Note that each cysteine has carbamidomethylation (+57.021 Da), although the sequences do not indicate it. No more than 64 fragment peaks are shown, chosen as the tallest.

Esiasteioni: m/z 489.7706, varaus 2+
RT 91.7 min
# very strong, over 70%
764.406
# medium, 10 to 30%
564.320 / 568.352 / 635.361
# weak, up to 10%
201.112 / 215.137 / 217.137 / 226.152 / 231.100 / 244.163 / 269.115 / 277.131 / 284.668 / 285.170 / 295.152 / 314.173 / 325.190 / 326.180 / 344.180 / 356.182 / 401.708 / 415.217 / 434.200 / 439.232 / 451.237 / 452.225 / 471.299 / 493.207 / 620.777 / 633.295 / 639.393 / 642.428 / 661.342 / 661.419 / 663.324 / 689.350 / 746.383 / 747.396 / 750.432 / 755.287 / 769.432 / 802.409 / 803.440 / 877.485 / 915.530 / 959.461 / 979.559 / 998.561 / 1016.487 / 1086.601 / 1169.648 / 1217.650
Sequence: TIEALFER - confident, 99%
Modifications: none | Molecular formula: C44H71N11O14 | Precursor error: +8.6 ppm | Intensity explained: 63% | Bond coverage: 5 of 7 | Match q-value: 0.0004 | From protein: Small ribosomal subunit protein bS6m (XELAEV_18014314mg, A0A974HV70) | Location: 25-32 | Taxon: Xenopus laevis | Order not shown by the fragments: F6-R8
Labelled peaks: 764.406 (y6), 635.361 (y5), 564.320 (y4), 215.137 (b2), 451.237 (y3), 344.180 (b3), 746.383 (y6-H2O), 314.173 (int(IEA)), 415.217 (b4), 434.200 (y3-NH3), 326.180 (b3-H2O), 877.485 (y7)

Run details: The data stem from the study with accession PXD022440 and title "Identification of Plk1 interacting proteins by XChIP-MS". Source species: Xenopus laevis. Sample conditions: material: chromatin immunoprecipitate from sperm nuclei replicated in egg extract; extract: formaldehyde cross-linked chromatin immunoprecipitation, in-gel tryptic digest. The peptides come from proteins digested with trypsin. Measurements were performed with TripleTOF 4600 as the instrument.